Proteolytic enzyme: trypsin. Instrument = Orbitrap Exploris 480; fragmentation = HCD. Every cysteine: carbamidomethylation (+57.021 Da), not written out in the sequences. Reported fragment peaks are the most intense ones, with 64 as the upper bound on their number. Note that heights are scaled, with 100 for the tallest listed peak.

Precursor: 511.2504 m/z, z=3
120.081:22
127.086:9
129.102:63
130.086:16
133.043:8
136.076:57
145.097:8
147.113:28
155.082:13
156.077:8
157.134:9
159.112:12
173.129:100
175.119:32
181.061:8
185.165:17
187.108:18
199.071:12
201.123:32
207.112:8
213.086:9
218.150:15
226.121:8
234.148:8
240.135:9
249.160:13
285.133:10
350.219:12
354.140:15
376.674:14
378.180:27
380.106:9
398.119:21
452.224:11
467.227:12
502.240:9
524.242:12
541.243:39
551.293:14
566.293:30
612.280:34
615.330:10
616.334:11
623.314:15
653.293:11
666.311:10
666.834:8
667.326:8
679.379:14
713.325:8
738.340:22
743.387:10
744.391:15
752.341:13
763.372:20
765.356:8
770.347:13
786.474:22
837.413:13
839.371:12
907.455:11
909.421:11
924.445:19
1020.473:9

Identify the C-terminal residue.
Arginine, R.

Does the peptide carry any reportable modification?
No, there is none to report.

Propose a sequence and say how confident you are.
VQFHEQPDVYNR (confidence 99%)

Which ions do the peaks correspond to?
{"175.119": "y1", "452.224": "y3", "551.293": "y4", "763.372": "y6", "1020.473": "y8", "752.341": "b6-NH3", "376.674": "b6-NH3++", "120.081": "F immonium", "136.076": "Y immonium"}

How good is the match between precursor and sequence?
The calculated m/z is 511.2478, so the error is +5.1 ppm.

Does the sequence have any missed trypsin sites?
No site was missed.

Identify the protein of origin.
Transcriptional regulatory protein sin3 (SIN3, A0ABP0API7, Sporothrix eucalyptigena), residues 228 to 239 (shared; other genes: 1).

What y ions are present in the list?
y1, y3, y4, y6 and y8.